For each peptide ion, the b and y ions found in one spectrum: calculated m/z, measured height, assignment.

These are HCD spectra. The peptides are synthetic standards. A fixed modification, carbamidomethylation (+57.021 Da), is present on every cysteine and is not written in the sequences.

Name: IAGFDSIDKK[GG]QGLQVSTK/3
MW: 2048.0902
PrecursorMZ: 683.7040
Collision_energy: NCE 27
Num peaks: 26
147.1128 2 y1
185.1284 23 b2
242.1499 10 b3
248.1605 2 y2
335.1925 8 y3
389.2183 2 b4
434.2609 5 y4
504.2453 2 b5
551.8144 2 y9++
562.3195 5 y5
591.2773 1 b6
615.8619 6 y10++
659.3435 2 b11++
673.3754 13 y11++
675.4036 1 y6
729.9174 8 y12++
732.4250 12 y7
773.4334 23 y13++
830.9468 39 y14++
860.4836 6 y8
904.4811 13 y15++
932.9918 100 y16++
968.5104 66 y17++
1102.6215 4 y9
1230.7164 2 y10
1345.7434 2 y11

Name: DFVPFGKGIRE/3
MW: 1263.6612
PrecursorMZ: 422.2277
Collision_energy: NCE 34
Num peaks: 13
263.1026 25 b2
301.6847 2 y5++
304.1616 2 y2
330.1954 5 y6++
403.7296 25 y7++
417.2456 1 y3
452.2560 100 y8++
474.2671 15 y4
501.7902 14 y9++
602.3621 3 y5
659.3835 30 y6
806.4519 19 y7
903.5047 4 y8

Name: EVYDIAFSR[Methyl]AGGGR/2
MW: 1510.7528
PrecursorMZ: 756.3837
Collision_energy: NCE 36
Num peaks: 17
175.1190 9 y1
229.1183 22 b2
289.1619 2 y3
346.1833 9 y4
392.1816 6 b3
417.2205 14 y5
446.7410 6 y9++
503.2831 100 y10++
507.2086 16 b4
560.7965 6 y11++
620.2926 3 b5
642.3282 8 y12++
691.3297 2 b6
691.8624 14 y13++
892.4748 3 y9
1223.6055 3 b11
1337.6484 4 b13

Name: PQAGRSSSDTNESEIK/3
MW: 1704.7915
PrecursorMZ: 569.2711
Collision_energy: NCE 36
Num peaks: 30
147.1128 78 y1
226.1186 56 b2
260.1969 77 y2
297.1557 9 b3
389.2395 8 y3
443.7043 16 b9++
476.2715 26 y4
494.2281 13 b10++
510.2783 2 b5
551.2496 29 b11++
605.3141 10 y5
615.7709 28 b12++
659.2869 12 b13++
684.3423 2 b7
705.3288 16 y13++
719.3570 12 y6
723.8082 6 b14++
740.8474 100 y14++
771.3744 4 b8
804.8766 92 y15++
820.4047 22 y7
886.4013 15 b9
935.4316 4 y8
987.4490 15 b10
1022.4637 5 y9
1101.4919 7 b11
1109.4957 3 y10
1196.5277 3 y11
1230.5345 3 b12
1446.6091 4 b14

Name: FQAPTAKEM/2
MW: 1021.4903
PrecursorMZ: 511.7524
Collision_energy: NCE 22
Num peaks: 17
150.0583 5 y1
276.1343 82 b2
279.1009 2 y2
338.6703 2 y6++
347.1714 45 b3
374.1889 4 y7++
407.1959 4 y3
437.2269 7 b8++
438.2182 5 y8++
478.2330 2 y4
579.2807 3 y5
616.3090 3 b6
676.3334 80 y6
744.4039 2 b7
747.3705 100 y7
873.4465 6 b8
875.4291 2 y8

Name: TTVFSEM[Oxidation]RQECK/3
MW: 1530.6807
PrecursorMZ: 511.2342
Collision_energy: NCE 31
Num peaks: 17
147.1128 10 y1
203.1026 32 b2
302.1711 2 b3
307.1435 21 y2
434.1942 7 y6++
436.1860 2 y3
498.7155 5 y7++
542.2315 35 y8++
564.2446 2 y4
615.7657 100 y9++
665.2999 91 y10++
715.8238 15 y11++
720.3458 2 y5
867.3812 2 y6
996.4237 2 y7
1083.4558 7 y8
1230.5242 2 y9

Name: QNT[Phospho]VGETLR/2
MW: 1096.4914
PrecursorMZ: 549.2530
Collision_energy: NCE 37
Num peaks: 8
175.1190 25 y1
243.1088 3 b2
288.2030 11 y2
389.2507 15 y3
424.1228 2 b3
518.2933 7 y4
575.3148 100 y5
674.3832 27 y6

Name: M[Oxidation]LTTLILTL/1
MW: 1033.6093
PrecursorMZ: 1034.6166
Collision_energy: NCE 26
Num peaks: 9
261.1267 23 b2
346.2336 3 y3
362.1744 17 b3
459.3177 3 y4
463.2221 20 b4
576.3062 87 b5
689.3902 100 b6
802.4743 37 b7
903.5220 35 b8

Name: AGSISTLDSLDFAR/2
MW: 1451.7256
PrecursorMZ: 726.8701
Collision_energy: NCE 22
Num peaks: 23
175.1190 7 y1
216.0979 13 b3
246.1561 9 y2
329.1819 26 b4
393.2245 11 y3
416.2140 13 b5
508.2514 24 y4
517.2617 9 b6
562.7828 4 y10++
619.3248 13 y11++
621.3355 9 y5
630.3457 13 b7
662.8408 7 y12++
691.3515 4 y13++
708.3675 33 y6
745.3727 13 b8
823.3945 87 y7
936.4785 50 y8
945.4888 2 b10
1037.5262 52 y9
1060.5157 7 b11
1124.5582 100 y10
1237.6423 4 y11

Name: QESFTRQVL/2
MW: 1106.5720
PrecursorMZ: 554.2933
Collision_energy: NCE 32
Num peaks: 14
132.1019 15 y1
231.1703 4 y2
258.1085 11 b2
345.1405 2 b3
439.2118 4 b7++
488.7460 10 b8++
515.3300 13 y4
616.3777 39 y5
749.3577 12 b6
763.4461 22 y6
850.4781 100 y7
877.4163 5 b7
976.4847 2 b8
979.5208 15 y8

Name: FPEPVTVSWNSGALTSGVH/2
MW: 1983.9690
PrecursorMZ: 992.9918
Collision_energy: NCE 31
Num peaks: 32
156.0768 100 y1
245.1284 42 b2
255.1452 12 y2
312.1666 18 y3
374.1711 55 b3
399.1987 26 y4
471.2238 6 b4
500.2463 31 y5
570.2922 20 b5
608.2913 2 y12++
613.3304 17 y6
671.3399 8 b6
684.3675 7 y7
708.3493 1 y14++
741.3890 16 y8
770.4083 15 b7
806.4099 20 y16++
828.4210 24 y9
857.4404 6 b8
919.4576 6 y18++
942.4639 23 y10
1043.5197 5 b9
1128.5432 20 y11
1157.5626 2 b10
1215.5753 55 y12
1244.5946 2 b11
1314.6437 17 y13
1372.6532 4 b13
1415.6914 23 y14
1514.7598 3 y15
1611.8125 13 y16
1740.8551 4 y17